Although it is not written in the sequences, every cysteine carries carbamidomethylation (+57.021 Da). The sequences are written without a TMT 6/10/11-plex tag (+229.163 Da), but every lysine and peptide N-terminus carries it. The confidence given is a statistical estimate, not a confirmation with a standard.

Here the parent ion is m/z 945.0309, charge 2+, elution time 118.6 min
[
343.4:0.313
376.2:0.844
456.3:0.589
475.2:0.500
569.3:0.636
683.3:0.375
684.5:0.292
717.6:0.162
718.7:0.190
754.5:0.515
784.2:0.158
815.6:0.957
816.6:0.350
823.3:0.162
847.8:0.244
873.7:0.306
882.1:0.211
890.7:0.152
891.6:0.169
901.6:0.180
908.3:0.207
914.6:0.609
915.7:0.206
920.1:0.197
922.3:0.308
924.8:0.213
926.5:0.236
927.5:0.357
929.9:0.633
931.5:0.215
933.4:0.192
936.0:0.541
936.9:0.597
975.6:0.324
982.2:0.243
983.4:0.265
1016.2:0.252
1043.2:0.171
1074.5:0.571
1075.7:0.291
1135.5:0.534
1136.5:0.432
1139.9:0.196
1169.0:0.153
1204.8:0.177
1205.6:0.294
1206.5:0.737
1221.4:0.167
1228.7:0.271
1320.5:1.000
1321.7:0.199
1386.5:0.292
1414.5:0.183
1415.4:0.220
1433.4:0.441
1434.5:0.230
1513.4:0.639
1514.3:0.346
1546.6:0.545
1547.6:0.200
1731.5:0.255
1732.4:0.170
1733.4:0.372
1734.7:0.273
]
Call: ILLNACCPGWVK
Est. probability: 99%
Close rivals: -
Modified residues: only the fixed ones
Theoretical neutral mass: 1888.0469 Da
Mass error: +0.2 ppm
Cleavages seen: 10 of 11
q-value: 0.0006
Protein: Carbonyl reductase [NADPH] 3 (Cbr3, Q8K354)
Location: 221-232
Taxon: Mus musculus
Measured neutral mass: 1888.047 Da
Peak annotations: 1320.5 = y9; 815.6 = y5; 376.2 = y1; 1206.5 = y8; 569.3 = b3; 914.6 = b6; 936.9 = p-NH3++; 456.3 = b2; 1074.5 = b7; 1546.6 = y11; 936.0 = p-H2O++; 1135.5 = y7; 754.5 = b5; 475.2 = y2; 1433.4 = y10; 1136.5 = y7 13C; 683.3 = b4; 816.6 = y5 13C; 975.6 = y6; 343.4 = b1; 1075.7 = b7 13C; 1228.7 = b9; 1434.5 = y10 13C; 915.7 = b6 13C; 1547.6 = y11 13C; 1414.5 = b10; 717.6 = y10++

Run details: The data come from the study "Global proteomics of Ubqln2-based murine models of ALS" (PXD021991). Species in the dataset: Homo sapiens and Mus musculus. Recorded for this sample: material: hippocampus; tmt channels: Ubqln2 knockout and wild type littermates mixed; method: TMT10-plex SPS-MS3, Orbitrap Fusion; fraction: 2. Protease for the digest: trypsin. Acquired with CID fragmentation. Fragment masses are of low resolution, good to about 0.5 m/z.